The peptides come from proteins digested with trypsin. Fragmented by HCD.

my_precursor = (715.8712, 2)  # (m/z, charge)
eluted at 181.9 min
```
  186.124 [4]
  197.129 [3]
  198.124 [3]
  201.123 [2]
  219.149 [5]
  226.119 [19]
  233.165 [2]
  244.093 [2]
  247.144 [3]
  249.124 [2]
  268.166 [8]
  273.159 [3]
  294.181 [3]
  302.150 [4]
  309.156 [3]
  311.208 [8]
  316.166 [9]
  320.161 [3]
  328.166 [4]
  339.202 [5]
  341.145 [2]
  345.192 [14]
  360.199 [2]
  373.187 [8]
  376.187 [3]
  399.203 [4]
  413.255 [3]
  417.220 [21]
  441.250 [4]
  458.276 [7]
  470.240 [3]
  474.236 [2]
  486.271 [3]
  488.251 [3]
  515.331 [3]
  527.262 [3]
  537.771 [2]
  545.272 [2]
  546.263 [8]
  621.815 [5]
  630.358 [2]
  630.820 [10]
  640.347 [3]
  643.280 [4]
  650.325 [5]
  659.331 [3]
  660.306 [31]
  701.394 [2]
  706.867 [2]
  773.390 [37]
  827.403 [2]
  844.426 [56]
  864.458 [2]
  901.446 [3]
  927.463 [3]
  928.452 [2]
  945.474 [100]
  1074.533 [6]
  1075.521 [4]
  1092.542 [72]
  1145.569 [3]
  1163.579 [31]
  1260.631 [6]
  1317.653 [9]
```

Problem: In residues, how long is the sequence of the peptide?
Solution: 14 residues in total.

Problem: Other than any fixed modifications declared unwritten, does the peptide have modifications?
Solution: No modifications to list.

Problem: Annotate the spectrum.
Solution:
mz,ion
360.199,y3 +GQR
417.220,y4 +G
546.263,y5 +E
660.306,y6 +N
773.390,y7 +L
844.426,y8 +A
945.474,y9 +T
1092.542,y10 +F
1163.579,y11 +A
1260.631,y12 +P
630.820,y12²⁺
1317.653,y13 +G
659.331,y13²⁺
268.166,b3 +IGP
339.202,b4 +A
486.271,b5 +F
643.280,y6-NH3
827.403,y8-NH3
927.463,y9-H2O
928.452,y9-NH3
1074.533,y10-H2O
1075.521,y10-NH3
537.771,y10-H2O²⁺
1145.569,y11-H2O
621.815,y12-H2O²⁺
650.325,y13-H2O²⁺
640.347,b7-H2O
311.208,a4
458.276,a5
706.867,precursor-H2O²⁺
226.119,internal GPA
244.093,internal NE
249.124,internal FT
302.150,internal AFT-H2O
316.166,internal PAF
320.161,internal AFT
373.187,internal GPAF
488.251,internal PAFTA

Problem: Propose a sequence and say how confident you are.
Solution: IGPAFTALNEGGQR
Estimated probability: 99%
Next best: n/a

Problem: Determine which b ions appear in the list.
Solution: b3, b4 and b5.

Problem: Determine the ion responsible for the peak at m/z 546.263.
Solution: The ion y5 accounts for m/z 546.263: the last 5 residues (EGGQR), charge 1+.

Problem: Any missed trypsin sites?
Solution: No site was missed.

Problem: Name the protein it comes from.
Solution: Bacteriochlorophyll a protein (fmoA, Q46393), residues 186 to 199.